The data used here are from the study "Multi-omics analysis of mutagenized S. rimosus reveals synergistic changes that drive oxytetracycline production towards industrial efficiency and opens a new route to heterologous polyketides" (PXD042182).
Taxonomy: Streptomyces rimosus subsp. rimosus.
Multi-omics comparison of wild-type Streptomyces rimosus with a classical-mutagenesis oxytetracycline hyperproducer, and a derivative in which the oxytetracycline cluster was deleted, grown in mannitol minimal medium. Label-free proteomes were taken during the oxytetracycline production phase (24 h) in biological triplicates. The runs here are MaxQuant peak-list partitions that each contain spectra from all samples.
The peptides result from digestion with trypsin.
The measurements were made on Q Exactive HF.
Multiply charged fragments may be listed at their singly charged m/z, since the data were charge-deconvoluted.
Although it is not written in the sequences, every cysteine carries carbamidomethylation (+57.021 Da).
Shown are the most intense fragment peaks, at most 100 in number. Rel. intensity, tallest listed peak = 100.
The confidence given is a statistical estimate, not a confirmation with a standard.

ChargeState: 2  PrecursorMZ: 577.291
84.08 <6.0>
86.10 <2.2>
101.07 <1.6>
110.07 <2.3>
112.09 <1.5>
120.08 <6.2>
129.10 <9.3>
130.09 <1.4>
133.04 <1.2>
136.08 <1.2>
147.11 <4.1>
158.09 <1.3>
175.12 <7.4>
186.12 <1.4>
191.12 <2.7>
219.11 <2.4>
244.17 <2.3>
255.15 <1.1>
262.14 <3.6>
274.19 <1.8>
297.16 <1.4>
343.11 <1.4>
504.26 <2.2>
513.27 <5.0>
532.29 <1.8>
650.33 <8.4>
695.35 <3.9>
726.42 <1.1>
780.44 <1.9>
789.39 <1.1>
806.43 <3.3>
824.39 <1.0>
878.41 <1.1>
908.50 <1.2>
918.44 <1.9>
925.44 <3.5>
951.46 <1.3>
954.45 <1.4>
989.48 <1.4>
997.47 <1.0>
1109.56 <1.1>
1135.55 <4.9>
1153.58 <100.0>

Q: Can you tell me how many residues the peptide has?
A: Length: 10 residues.

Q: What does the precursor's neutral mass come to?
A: Applying (m/z − 1.00728) × 2 yields 1152.567 Da.

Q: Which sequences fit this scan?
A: FAERPGGYTR
Confidence in the match: 99%
Alternatives: none in contention

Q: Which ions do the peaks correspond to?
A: 175.12 y1; 650.33 y6; 806.43 y7; 219.11 b2; 504.26 b4; 158.09 y1-NH3; 918.44 y8-NH3; 989.48 y9-NH3; 191.12 a2; 1153.58 prec; 112.09 R-NH3 immonium; 120.08 F immonium; 136.08 Y immonium

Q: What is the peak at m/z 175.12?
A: m/z 175.12 is y1: the last residue (R), charge 1+.

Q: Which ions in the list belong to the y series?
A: y1, y6 and y7.

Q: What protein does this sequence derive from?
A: Large ribosomal subunit protein bL17 (rplQ, A0ABY3Z470), residues 87 to 96.